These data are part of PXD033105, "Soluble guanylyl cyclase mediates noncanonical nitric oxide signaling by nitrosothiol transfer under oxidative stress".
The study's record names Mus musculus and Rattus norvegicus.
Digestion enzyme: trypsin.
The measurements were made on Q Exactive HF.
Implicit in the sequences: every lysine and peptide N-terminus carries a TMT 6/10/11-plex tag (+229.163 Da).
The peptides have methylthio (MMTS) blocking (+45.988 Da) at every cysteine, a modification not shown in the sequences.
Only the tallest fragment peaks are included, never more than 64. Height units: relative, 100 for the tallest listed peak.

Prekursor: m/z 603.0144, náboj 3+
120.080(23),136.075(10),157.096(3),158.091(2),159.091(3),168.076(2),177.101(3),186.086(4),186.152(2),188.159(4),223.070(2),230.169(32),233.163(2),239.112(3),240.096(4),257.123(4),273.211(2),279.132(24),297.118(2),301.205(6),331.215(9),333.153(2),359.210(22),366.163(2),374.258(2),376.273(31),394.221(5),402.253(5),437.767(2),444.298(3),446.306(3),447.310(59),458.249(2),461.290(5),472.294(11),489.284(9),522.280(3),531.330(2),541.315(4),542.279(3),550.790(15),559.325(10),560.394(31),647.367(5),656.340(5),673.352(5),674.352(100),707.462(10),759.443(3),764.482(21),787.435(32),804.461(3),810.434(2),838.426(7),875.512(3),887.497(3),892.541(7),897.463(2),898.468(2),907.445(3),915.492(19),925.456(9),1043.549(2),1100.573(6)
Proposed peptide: ELSDIQQGFLAK
Chance of being right: 0.99
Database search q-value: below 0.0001 | Organism: Rattus norvegicus | Order not fixed by the main ion series: none
Ion assignments:
120.080 → immonium F
158.091 → internal-QG-CO
186.086 → internal-QG
230.169 → intact tag
257.123 → internal-QQ
331.215 → a1+
333.153 → internal-QGF
359.210 → b1+
376.273 → y1+
444.298 → a2+
447.310 → y2+
472.294 → b2+
531.330 → a3+
541.315 → b3-H2O+
559.325 → b3+
560.394 → y3+
656.340 → b4-H2O+
674.352 → b4+
707.462 → y4+
759.443 → a5+
764.482 → y5+
787.435 → b5+
875.512 → y6-NH3+
887.497 → a6+
892.541 → y6+
898.468 → b6-NH3+
915.492 → b6+
1043.549 → b7+
1100.573 → b8+